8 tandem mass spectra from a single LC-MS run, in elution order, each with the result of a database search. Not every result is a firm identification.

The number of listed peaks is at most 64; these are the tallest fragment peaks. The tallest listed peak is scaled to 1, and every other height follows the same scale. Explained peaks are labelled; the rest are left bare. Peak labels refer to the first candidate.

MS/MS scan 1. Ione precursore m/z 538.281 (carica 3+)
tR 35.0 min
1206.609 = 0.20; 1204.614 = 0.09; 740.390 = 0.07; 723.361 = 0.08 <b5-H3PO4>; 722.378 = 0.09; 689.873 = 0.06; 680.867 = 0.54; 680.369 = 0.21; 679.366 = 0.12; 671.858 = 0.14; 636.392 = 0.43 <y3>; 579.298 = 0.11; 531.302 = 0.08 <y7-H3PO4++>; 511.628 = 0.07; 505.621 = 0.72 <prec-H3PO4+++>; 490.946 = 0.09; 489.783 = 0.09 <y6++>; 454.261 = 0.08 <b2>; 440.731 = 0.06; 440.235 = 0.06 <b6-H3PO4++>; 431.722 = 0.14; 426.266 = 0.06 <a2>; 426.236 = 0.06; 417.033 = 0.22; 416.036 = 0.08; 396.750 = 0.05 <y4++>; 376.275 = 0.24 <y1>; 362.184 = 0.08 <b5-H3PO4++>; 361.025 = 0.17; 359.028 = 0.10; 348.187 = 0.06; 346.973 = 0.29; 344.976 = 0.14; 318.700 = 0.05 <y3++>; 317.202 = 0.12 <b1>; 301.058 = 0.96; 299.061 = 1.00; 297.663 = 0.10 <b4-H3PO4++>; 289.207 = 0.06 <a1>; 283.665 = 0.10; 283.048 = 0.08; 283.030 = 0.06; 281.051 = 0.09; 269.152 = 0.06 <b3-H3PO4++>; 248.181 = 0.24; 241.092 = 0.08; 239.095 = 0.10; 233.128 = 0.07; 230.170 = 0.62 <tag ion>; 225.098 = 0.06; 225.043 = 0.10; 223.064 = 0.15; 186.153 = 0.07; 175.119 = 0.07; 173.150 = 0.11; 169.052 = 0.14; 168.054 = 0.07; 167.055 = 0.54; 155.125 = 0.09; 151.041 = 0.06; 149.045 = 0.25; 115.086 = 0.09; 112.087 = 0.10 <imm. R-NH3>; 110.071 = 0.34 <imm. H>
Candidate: (+229.16)-SHT(+79.97)GERPYK(+229.16) (near certain, 99%)

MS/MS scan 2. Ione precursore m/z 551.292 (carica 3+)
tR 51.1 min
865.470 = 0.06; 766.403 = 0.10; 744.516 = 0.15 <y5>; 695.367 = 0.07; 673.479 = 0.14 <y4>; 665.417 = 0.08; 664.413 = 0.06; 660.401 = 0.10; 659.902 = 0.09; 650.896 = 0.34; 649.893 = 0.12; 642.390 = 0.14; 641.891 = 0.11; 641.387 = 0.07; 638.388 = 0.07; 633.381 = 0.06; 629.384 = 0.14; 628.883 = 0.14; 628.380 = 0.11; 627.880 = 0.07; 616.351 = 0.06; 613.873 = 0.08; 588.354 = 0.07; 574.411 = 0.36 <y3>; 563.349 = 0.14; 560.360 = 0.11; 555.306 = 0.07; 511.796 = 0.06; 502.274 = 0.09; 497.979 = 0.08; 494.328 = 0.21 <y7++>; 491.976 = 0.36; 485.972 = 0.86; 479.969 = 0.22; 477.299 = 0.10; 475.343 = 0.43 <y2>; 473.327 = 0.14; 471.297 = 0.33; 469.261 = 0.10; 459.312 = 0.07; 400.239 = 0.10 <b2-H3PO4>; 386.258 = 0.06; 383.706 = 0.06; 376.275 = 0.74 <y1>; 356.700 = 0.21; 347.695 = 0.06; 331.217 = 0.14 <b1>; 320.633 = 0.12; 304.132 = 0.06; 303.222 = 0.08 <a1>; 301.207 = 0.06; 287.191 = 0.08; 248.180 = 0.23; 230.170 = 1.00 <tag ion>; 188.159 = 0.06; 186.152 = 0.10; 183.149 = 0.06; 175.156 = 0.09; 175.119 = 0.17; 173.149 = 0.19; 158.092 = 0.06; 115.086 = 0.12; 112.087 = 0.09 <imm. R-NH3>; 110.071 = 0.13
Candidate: (+229.16)-TS(+79.97)S(+79.97)SRAVVVK(+229.16) (likely, 75%); or (+229.16)-TS(+79.97)SS(+79.97)RAVVVK(+229.16) (long shot, 15%); or (+229.16)-TSS(+79.97)S(+79.97)RAVVVK(+229.16) (long shot, 5%)

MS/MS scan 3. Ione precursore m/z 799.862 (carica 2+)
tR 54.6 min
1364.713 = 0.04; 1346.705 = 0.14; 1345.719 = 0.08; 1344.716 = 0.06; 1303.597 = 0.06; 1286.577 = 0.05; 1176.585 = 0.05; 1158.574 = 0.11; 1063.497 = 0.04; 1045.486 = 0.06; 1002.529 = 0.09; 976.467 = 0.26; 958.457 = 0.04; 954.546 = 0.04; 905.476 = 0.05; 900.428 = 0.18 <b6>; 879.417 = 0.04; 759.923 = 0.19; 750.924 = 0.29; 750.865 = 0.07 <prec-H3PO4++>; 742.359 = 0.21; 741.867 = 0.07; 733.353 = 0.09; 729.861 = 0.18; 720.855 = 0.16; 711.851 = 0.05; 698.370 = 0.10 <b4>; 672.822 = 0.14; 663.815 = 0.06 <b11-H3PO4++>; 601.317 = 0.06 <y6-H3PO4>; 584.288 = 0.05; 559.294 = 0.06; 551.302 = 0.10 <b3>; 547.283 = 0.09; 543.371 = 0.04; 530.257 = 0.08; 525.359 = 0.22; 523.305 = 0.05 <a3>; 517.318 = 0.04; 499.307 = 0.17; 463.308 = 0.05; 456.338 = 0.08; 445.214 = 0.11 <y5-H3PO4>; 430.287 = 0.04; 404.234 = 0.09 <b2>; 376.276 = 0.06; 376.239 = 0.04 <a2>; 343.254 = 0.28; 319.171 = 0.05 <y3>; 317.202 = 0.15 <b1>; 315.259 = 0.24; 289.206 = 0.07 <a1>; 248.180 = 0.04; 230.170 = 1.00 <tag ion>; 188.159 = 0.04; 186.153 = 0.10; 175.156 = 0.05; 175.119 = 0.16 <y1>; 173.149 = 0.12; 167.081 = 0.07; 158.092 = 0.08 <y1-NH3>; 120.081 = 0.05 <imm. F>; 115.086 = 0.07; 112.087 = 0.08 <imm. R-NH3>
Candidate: (+229.16)-SSFFSDRGS(+79.97)GSR (likely, 80%); or (+229.16)-SSFFSDRGSGS(+79.97)R (long shot, 15%)

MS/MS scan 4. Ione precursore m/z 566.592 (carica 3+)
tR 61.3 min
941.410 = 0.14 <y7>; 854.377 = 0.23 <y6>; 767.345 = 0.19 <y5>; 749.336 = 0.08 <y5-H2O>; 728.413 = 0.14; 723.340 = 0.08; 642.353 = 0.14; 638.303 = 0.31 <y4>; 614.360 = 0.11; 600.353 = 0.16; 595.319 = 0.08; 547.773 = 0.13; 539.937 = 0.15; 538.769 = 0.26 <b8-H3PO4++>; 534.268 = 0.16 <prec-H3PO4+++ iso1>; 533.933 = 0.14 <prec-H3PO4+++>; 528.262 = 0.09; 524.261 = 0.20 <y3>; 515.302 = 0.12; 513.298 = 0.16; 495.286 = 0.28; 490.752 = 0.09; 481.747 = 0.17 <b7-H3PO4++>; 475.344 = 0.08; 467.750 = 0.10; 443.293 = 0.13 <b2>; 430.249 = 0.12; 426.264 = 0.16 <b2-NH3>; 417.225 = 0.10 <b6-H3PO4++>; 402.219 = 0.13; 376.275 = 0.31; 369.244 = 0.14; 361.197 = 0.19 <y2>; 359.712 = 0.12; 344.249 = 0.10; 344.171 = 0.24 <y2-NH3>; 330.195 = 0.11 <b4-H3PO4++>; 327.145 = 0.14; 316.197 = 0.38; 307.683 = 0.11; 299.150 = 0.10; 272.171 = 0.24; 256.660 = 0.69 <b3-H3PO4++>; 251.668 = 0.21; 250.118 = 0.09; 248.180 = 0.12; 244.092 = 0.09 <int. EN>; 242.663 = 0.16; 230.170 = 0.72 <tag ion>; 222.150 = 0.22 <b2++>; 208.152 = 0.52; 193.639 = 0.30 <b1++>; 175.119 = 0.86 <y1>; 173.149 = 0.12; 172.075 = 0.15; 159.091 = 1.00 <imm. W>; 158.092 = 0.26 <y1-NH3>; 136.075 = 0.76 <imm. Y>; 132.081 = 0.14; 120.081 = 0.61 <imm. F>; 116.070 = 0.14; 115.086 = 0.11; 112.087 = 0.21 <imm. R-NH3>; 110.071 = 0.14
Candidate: (+229.16)-RGS(+79.97)FSSENYWR (near certain, 99%)

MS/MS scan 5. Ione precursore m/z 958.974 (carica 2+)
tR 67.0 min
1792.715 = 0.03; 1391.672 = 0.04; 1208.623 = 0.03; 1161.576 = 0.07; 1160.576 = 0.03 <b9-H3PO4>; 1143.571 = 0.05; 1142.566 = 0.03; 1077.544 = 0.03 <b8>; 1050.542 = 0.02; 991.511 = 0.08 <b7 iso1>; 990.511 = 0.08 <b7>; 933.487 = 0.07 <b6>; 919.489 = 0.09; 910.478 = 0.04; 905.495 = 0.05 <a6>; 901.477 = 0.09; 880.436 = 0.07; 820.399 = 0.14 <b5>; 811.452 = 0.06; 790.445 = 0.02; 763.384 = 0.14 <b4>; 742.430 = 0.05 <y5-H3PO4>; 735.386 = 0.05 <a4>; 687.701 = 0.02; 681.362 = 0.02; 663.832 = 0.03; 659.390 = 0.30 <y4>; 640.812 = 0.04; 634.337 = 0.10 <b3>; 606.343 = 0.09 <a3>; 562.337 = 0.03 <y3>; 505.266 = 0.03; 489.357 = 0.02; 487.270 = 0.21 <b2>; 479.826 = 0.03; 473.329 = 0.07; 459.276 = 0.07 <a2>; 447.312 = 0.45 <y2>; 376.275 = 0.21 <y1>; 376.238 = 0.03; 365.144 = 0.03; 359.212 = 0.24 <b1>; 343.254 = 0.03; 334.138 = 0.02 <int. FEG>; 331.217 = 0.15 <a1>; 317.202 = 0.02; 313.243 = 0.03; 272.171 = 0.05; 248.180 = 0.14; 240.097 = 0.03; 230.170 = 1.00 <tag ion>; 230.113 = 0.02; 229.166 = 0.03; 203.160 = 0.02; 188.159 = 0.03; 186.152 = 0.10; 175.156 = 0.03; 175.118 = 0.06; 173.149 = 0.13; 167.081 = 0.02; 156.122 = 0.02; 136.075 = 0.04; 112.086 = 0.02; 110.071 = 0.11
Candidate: (+229.16)-EQFEGLGST(+79.97)PDAK(+229.16) (near certain, 98%)

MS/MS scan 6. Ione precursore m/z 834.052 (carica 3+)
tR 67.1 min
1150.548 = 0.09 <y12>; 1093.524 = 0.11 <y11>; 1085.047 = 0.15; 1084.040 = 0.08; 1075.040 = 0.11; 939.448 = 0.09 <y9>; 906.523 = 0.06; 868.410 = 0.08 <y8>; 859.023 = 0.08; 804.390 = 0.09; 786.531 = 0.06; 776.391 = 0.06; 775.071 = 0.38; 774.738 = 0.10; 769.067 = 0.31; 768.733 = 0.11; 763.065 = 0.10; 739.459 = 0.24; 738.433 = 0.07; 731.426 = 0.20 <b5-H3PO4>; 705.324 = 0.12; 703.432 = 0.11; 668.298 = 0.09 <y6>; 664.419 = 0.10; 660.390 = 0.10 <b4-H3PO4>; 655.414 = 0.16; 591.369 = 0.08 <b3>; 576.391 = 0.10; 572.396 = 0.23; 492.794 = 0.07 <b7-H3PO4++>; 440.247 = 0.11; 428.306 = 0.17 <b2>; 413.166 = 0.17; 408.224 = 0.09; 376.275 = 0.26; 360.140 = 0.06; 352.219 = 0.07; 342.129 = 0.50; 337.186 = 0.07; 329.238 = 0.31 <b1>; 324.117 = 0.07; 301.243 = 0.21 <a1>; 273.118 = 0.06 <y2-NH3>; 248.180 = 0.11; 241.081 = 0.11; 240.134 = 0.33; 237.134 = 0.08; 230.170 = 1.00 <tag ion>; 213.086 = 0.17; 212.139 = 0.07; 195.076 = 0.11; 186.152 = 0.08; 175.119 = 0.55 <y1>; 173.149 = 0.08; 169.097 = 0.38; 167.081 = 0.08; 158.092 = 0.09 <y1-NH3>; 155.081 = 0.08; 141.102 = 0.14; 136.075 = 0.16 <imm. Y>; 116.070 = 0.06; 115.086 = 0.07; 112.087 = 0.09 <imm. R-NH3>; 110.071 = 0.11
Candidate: (+229.16)-VVYS(+79.97)APRST(+79.97)GPGASLGTGYDR (toss-up, 55%); or (+229.16)-VVYS(+79.97)APRS(+79.97)TGPGASLGTGYDR (toss-up, 40%)

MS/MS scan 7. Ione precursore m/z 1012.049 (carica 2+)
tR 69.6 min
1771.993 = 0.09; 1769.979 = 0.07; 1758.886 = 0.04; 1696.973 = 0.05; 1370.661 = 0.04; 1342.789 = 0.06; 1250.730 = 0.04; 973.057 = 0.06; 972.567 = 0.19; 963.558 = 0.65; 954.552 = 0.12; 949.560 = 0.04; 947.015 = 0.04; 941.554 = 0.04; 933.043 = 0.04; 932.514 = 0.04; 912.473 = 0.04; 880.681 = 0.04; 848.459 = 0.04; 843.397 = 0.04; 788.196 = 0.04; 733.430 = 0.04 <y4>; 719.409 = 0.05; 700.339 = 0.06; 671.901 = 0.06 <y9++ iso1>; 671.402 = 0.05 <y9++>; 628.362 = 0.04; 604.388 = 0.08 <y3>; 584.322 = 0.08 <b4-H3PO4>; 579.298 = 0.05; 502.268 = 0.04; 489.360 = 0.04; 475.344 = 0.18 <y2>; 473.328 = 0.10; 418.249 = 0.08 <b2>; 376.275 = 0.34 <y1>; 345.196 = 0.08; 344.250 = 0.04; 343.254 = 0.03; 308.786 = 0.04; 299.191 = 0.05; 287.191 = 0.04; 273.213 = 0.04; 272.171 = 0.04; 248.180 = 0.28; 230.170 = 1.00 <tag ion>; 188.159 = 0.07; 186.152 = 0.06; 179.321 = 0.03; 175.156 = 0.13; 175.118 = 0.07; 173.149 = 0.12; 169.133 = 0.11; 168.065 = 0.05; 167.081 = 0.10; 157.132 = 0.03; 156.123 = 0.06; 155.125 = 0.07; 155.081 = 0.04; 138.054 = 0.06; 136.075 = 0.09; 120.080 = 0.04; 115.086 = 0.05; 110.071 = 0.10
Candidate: (+229.16)-TSPS(+79.97)PIRIEEEVK(+229.16) (very likely, 85%)

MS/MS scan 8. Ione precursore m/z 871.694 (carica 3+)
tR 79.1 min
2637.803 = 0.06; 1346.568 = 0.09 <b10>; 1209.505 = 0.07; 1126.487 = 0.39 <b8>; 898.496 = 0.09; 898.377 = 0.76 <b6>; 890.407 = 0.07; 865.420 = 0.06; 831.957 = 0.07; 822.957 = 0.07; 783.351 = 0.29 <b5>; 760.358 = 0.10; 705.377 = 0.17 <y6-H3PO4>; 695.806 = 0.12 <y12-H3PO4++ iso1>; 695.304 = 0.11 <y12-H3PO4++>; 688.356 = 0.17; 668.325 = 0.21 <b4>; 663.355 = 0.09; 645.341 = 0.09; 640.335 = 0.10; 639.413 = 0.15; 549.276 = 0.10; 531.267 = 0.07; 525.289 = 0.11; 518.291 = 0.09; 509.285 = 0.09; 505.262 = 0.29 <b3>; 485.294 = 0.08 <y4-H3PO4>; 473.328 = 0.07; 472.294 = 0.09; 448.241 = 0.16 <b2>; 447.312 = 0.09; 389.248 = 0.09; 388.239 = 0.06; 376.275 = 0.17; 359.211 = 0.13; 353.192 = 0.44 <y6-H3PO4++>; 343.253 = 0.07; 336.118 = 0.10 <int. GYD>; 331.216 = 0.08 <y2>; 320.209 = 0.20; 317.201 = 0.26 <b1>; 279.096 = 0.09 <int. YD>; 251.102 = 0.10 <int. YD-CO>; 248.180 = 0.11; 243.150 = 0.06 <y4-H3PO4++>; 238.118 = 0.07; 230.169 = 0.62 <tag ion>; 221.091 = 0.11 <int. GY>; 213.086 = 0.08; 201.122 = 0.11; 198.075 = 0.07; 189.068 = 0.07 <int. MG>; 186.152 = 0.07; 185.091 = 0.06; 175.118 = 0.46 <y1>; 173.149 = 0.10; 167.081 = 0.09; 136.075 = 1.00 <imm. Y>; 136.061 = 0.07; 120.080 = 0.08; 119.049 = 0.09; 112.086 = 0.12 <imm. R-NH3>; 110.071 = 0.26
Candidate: (+229.16)-SMGYDDLDYGMMSDYGT(+79.97)ARR (near certain, 99%)

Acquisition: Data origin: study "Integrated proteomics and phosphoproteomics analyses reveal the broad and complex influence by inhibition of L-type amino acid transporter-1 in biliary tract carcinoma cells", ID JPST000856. In terms of species, the sample is from Homo sapiens. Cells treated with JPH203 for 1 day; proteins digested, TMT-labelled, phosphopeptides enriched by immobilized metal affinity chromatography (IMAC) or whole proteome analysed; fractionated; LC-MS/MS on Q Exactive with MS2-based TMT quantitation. The sample: strain: HuCCT1; material: biliary tract cancer cells; extract: IMAC phosphopeptide enrichment. Digestion: trypsin. MS instrument: Q Exactive.